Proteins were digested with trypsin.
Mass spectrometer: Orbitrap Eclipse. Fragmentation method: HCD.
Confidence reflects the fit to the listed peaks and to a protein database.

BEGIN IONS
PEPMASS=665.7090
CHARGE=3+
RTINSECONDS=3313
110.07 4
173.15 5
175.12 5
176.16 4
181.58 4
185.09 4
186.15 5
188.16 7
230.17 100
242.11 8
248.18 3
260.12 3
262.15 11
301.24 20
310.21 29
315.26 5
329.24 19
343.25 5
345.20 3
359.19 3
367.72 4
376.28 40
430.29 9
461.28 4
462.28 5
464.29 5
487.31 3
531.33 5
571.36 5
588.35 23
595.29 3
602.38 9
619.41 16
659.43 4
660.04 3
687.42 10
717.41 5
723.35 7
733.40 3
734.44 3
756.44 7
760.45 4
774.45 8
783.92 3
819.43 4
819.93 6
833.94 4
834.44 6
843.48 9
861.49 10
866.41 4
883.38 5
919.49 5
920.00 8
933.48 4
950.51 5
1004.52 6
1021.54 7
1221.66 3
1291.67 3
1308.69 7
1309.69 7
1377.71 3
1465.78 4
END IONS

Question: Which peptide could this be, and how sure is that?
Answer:
#1 [+229.1629]-VTTGVSSIASEDSRK[+229.1629], probability 99%

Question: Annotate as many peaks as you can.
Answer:
376.28  y1
619.41  y3
310.21  y3^2
734.44  y4
367.72  y4^2
950.51  y6
1021.54  y7
1221.66  y9
1308.69  y10
833.94  y14^2
329.24  b1
430.29  b2
531.33  b3
588.35  b4
687.42  b5
774.45  b6
861.49  b7
602.38  y3-NH3
717.41  y4-NH3
933.48  y6-NH3
1004.52  y7-NH3
1291.67  y10-NH3
756.44  b6-H2O
843.48  b7-H2O
301.24  a1
659.43  a5
660.04  prec-NH3^3
242.11  int(TTG-H2O)
260.12  int(TTG)
359.19  int(TTGV)
230.17  intact tag
834.44  y14^2 M+1
1309.69  y10 M+1